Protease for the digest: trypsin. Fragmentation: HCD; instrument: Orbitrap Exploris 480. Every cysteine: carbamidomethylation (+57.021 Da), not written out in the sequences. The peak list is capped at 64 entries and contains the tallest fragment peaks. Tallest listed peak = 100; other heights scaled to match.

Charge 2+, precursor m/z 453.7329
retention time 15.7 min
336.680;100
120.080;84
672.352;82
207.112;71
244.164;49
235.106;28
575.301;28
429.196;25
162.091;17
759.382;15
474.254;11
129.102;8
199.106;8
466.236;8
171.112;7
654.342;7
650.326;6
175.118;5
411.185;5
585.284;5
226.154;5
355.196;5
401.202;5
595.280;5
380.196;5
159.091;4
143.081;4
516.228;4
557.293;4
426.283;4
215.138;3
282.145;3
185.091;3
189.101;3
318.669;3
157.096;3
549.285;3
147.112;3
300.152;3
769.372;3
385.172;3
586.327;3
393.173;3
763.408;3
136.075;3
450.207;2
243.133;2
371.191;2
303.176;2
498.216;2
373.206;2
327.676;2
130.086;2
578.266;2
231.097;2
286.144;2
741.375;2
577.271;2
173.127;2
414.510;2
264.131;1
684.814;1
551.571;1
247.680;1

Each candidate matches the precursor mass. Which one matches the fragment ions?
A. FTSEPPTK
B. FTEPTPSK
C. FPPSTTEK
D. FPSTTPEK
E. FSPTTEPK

E: FSPTTEPK. Match counts for b and y ions: 3 for A, 3 for B, 3 for C, 6 for D and 10 for E.

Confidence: 99%
Interpreted peaks:
147.112	y1
244.164	y2
373.206	y3
474.254	y4
575.301	y5
672.352	y6
336.680	y6++
759.382	y7
380.196	y7++
235.106	b2
129.102	y1-H2O
130.086	y1-NH3
226.154	y2-H2O
355.196	y3-H2O
557.293	y5-H2O
654.342	y6-H2O
327.676	y6-H2O++
741.375	y7-H2O
371.191	y7-H2O++
207.112	a2
157.096	int. SP-CO
171.112	int. PT-CO
185.091	int. SP
199.106	int. PT
231.097	int. TE
282.145	int. PTT-H2O
300.152	int. PTT
429.196	int. PTTE
120.080	immonium F